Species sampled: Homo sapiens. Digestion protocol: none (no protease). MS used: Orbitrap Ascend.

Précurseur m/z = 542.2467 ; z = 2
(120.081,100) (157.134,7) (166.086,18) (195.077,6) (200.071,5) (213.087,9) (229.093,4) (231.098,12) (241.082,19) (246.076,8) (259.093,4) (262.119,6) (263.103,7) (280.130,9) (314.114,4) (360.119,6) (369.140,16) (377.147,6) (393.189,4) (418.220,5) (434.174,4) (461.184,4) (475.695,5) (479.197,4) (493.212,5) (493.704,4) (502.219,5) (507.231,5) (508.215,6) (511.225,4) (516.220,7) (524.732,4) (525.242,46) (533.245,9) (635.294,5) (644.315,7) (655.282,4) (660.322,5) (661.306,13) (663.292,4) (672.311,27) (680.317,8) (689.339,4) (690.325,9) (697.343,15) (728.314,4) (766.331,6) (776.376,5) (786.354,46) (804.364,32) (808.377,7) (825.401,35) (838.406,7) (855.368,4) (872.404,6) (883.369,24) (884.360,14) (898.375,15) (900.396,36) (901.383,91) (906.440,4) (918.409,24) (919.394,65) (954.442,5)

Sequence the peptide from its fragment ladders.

The precursor ion at m/z 542.2467 carries charge 2+, so its neutral mass is 1082.479 Da.

y fragments, read from the C-terminus, starting with one water and one proton (19.018):
y1 166.086: +147.068 = F
y2 280.130: +114.044 = N
y(n) 697.343: +417.213 = unidentified residues
y(n) 825.401: +128.058 = Q
y(n) 954.442: +129.041 = E
From the end of the y ladder to the whole peptide (MH+): 129.04 = E

The b series is read from the N-terminus and starts from a proton (1.007):
b2 259.093: +258.086 = tentatively E + E
b(n) 690.325: +431.232 = unidentified residues
b(n) 804.364: +114.039 = N
b(n) 918.409: +114.045 = N
From the last b ion to the whole peptide (MH+, less water): 147.07 = F

Joining the ladders at b 690.325 and y 697.343: 303.17 = possibly F + R

These steps get as far as EEQ[303.17 Da]NNF, leaving the gaps open.

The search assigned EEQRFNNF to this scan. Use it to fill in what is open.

Gap 303.17 -> RF (303.170)
The whole peptide comes to 1082.478 Da, against 1082.479 measured.

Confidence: 99%
Annotated peaks: y1 = 166.086, y2 = 280.130, y5 = 697.343, y6 = 825.401, y7 = 954.442, b2 = 259.093, b5 = 690.325, b6 = 804.364, b7 = 918.409, y2-H2O = 262.119, y2-NH3 = 263.103, y3-NH3 = 377.147, y5-NH3 = 680.317, y6-NH3 = 808.377, b2-H2O = 241.082, b3-H2O = 369.140, b4-H2O = 525.242, b5-H2O = 672.311, b6-H2O = 786.354, b7-H2O = 900.396, b7-NH3 = 901.383, a2 = 231.098, parent-H2O 2+ = 533.245, internal-NN = 229.093, internal-RFN = 418.220, immonium F = 120.081